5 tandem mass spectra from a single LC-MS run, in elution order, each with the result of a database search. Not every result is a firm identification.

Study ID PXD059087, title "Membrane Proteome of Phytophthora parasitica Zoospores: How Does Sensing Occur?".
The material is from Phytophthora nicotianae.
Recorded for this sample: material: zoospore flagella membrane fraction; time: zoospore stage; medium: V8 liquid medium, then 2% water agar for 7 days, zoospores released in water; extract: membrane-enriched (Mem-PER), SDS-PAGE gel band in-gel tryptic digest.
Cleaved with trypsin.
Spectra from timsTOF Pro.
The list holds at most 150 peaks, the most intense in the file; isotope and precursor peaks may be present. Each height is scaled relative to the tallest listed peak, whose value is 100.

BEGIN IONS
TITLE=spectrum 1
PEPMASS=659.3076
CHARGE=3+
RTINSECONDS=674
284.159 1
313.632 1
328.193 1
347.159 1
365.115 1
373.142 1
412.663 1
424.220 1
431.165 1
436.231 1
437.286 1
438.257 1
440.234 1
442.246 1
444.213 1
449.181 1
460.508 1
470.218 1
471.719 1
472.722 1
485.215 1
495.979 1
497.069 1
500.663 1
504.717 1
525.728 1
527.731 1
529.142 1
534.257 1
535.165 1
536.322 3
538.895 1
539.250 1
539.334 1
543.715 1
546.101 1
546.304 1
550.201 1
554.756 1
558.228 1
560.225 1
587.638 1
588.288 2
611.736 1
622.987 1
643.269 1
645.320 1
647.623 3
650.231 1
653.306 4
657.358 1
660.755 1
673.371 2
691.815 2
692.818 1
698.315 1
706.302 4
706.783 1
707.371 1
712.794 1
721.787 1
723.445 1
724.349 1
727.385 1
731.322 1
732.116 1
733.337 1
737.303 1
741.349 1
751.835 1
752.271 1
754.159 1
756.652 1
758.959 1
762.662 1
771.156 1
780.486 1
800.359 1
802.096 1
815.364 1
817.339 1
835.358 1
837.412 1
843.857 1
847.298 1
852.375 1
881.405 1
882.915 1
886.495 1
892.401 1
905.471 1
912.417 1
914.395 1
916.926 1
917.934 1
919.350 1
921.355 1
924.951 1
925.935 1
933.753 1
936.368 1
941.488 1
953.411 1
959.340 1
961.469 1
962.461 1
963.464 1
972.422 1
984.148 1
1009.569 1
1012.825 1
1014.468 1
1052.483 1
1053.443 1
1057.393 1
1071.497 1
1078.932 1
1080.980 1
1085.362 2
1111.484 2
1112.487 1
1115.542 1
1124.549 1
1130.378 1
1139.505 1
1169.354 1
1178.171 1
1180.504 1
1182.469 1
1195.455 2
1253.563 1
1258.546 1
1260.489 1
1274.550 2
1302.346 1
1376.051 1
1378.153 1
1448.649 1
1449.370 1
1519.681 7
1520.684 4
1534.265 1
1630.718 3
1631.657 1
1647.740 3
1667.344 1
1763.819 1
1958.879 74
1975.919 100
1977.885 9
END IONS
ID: QSIQHEEYNC[+71.0371]HVYVR
Confidence: possible
Precursor neutral mass: 1974.901 Da
What each peak is: 536.32: y4, 673.37: y5, 424.22: y6^2, 961.47: y7, 1124.55: y8, 1253.56: y9, 691.82: y10^2, 1519.68: y11, 1647.74: y12, 852.38: b7, 751.84: y11-NH3^2, 1630.72: y12-NH3, 815.36: y12-H2O^2, 835.36: b7-NH3, 1111.48: b9-H2O, 643.27: b10-H2O^2, 892.40: b14-H2O^2, 653.31: precursor-H2O^3, 1975.92: precursor, 1112.49: b9-H2O isotope, 1520.68: y11 isotope

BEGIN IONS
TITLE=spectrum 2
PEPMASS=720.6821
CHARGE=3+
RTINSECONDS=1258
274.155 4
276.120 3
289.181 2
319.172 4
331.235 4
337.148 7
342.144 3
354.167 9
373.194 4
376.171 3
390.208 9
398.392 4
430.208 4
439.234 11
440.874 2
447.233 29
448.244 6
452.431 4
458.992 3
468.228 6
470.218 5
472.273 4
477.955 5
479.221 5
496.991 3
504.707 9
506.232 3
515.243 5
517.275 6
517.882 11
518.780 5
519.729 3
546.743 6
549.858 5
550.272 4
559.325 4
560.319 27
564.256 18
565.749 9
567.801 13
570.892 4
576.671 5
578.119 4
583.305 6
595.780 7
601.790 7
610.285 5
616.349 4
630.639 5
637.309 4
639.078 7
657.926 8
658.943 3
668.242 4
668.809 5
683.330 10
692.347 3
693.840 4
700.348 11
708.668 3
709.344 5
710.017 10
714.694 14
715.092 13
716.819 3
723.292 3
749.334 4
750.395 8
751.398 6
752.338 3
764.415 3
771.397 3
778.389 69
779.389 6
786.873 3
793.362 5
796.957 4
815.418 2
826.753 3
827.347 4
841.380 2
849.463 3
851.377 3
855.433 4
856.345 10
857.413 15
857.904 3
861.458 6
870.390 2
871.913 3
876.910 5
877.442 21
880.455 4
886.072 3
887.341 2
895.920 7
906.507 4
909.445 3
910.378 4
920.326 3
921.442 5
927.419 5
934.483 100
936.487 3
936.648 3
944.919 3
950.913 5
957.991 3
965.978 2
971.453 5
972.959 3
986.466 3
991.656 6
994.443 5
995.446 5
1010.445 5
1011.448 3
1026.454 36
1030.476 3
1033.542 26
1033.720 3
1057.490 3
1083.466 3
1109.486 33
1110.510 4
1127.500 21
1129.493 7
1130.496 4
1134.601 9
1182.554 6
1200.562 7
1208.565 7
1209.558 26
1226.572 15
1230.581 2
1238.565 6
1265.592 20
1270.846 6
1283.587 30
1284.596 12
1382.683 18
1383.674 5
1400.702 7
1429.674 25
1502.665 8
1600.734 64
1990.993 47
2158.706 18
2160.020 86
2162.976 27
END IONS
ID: VASEGSHGETATVGVW[+31.9898]IGAGSR
Confidence: possible
Precursor neutral mass: 2159.024 Da
What each peak is: 319.17: y3, 390.21: y4, 447.23: y5, 560.32: y6, 778.39: y7, 439.23: y8^2, 934.48: y9, 1033.54: y10, 517.28: y10^2, 1134.60: y11, 567.80: y11^2, 815.42: y16^2, 1026.45: b11, 1127.50: b12, 564.26: b12^2, 1226.57: b13, 1283.59: b14, 1600.73: b16, 857.41: b17^2, 921.44: b19^2, 430.21: y5-NH3, 986.47: y20-H2O^2, 1109.49: b12-H2O, 1208.57: b13-H2O, 1265.59: b14-H2O, 876.91: b18-H2O^2, 779.39: y7 isotope, 1284.60: b14 isotope

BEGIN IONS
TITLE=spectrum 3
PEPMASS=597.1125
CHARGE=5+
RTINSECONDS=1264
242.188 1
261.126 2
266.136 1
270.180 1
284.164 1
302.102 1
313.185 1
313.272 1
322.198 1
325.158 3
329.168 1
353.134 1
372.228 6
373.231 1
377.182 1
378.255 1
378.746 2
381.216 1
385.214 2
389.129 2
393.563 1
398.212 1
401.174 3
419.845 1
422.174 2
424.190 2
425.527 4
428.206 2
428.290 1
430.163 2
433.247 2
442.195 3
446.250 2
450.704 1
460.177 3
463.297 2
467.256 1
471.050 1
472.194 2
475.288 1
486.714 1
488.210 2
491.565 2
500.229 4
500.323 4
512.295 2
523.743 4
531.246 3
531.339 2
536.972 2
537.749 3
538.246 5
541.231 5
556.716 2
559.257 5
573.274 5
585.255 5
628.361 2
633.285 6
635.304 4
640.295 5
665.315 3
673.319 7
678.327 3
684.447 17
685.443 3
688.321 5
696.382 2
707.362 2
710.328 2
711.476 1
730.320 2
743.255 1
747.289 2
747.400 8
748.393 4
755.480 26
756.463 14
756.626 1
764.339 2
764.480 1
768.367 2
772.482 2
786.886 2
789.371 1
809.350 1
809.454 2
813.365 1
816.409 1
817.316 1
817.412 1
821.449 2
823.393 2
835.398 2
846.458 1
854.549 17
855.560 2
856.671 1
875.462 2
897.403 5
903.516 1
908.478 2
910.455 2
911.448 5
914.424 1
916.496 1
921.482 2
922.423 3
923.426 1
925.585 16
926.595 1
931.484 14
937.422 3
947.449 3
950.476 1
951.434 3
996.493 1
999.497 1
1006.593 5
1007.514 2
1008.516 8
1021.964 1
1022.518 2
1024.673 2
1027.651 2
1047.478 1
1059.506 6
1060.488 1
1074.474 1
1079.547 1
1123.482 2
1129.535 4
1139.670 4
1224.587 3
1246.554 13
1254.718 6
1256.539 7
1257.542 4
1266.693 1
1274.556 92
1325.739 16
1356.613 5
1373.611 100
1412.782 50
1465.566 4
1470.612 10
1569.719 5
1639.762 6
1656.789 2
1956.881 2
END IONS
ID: SQHADAQAQHAEVPVSADDVAVAAIKPQK
Confidence: confident
PTMs: none
Protein match: Uncharacterized protein (AM587_10017260, W2L534)
Location: 4-32
Species: Phytophthora nicotianae
Precursor neutral mass: 2980.526 Da
Order not shown by the fragments: S1-A4, D5-A8, A11-E12, P14-V15, A24-I25, P27-K29
What each peak is: 372.23: y3, 500.32: y4, 684.45: y6, 755.48: y7, 854.55: y8, 925.59: y9, 463.30: y9^2, 1024.67: y10, 1139.67: y11, 1254.72: y12, 1325.74: y13, 1412.78: y14, 536.97: y16^3, 424.19: b4, 809.35: b8, 937.42: b9, 1074.47: b10, 537.75: b10^2, 1274.56: b12, 425.53: b12^3, 1373.61: b13, 1569.72: b15, 1656.79: b16, 1256.54: b12-H2O, 1356.61: b13-NH3, 1639.76: b16-NH3, 325.16: a3, 1246.55: a12, 242.19: IK internal, 270.18: VAV internal, 284.16: PVS internal, 302.10: ADD internal, 389.13: SADD internal, 585.26: PVSADD internal, 373.23: y3 isotope, 855.56: y8 isotope, 926.60: y9 isotope, 1257.54: b12-H2O isotope

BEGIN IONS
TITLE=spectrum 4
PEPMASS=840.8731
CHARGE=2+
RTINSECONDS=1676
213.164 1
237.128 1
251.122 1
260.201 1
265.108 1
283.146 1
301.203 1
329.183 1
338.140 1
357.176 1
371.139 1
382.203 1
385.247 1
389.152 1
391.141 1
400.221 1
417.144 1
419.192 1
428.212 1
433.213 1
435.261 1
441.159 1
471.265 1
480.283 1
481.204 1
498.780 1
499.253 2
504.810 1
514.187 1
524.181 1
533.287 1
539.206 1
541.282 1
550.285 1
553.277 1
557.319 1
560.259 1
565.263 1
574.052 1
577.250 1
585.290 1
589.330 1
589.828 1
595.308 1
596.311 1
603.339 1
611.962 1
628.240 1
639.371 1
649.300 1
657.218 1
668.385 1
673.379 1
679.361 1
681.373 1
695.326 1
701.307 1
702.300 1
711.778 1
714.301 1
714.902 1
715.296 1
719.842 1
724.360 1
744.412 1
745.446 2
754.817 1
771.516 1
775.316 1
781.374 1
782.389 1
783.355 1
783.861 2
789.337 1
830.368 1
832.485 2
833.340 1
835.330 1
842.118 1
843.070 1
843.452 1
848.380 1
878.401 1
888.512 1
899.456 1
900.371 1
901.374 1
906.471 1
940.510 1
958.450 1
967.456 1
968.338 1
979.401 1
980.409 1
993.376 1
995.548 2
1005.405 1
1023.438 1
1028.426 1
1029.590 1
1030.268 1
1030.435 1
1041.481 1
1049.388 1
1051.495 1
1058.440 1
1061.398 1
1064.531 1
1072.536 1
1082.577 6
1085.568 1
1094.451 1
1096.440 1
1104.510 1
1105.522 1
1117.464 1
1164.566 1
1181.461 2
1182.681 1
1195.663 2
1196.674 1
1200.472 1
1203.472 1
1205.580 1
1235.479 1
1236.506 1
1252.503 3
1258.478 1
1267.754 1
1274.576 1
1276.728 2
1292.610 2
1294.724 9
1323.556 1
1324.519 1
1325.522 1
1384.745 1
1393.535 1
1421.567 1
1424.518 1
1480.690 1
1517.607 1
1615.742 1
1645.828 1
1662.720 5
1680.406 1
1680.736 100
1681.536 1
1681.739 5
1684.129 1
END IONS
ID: NSWSTHWGEDGYIK picked at isotope +1
Confidence: possible
Other possibilities: N[+0.9840]SWSTHWGEDGYIK [unlikely]
Precursor neutral mass: 1679.732 Da (M+1 peak)
What each peak is for the first candidate: 260.20: y2, 480.28: y4, 595.31: y5, 724.36: y6, 781.37: y7, 967.46: y8, 1104.51: y9, 1205.58: y10, 1292.61: y11, 783.36: y13^2, 1200.47: b10, 1274.58: y11-H2O, 371.14: b3-NH3, 596.31: y5 isotope, 783.86: y13^2 isotope, 1105.52: y9 isotope

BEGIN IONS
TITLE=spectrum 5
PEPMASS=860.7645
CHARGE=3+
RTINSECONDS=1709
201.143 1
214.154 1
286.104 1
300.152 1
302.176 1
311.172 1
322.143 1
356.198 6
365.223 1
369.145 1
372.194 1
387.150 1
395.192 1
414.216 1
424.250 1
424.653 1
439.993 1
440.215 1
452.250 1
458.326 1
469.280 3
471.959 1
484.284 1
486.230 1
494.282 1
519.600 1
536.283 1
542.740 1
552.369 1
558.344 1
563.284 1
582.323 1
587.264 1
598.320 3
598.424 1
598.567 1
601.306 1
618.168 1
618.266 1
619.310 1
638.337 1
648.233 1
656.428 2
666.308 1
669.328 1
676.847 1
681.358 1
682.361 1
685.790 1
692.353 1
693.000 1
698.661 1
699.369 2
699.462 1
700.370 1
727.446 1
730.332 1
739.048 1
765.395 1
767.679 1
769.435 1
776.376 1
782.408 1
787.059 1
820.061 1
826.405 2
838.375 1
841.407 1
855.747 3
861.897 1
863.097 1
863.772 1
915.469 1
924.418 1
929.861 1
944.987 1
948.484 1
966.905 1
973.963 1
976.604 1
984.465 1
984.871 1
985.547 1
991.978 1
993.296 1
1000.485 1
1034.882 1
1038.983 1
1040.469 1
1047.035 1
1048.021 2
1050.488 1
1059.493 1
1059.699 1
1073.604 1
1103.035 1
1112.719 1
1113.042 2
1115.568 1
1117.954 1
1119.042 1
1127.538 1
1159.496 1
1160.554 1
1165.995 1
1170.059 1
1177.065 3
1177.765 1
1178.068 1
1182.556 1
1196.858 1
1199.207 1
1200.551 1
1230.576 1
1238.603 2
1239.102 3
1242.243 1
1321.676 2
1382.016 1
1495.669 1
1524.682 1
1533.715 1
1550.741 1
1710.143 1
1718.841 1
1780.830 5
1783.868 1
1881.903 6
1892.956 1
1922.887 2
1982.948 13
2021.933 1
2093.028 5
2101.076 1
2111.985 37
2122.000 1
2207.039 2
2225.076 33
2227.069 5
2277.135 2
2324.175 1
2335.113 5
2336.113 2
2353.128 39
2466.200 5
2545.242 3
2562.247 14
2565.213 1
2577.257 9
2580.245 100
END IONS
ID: NLQIETTTENDSNINKFQN[+0.9840]DLK
Confidence: unlikely
Other possibilities: NLQIETTTENDSNINKFQ[+0.9840]NDLK [unlikely]; NLQIETTTENDSN[+0.9840]INKFQNDLK [unlikely]; NLQIETTTENDSNIN[+0.9840]KFQNDLK [unlikely]
Precursor neutral mass: 2579.272 Da
What each peak is for the first candidate: 765.40: y6, 1321.68: y11, 1550.74: y13, 1780.83: y15, 1881.90: y16, 1982.95: y17, 991.98: y17^2, 2111.99: y18, 2225.08: y19, 1113.04: y19^2, 2353.13: y20, 1177.07: y20^2, 2466.20: y21, 356.20: b3, 469.28: b4, 598.32: b5, 699.37: b6, 1533.72: y13-NH3, 2207.04: y19-H2O, 2335.11: y20-H2O, 452.25: b4-NH3, 681.36: b6-H2O, 782.41: b7-H2O, 1127.54: b10-NH3, 2580.25: precursor, 700.37: b6 isotope, 2336.11: y20-H2O isotope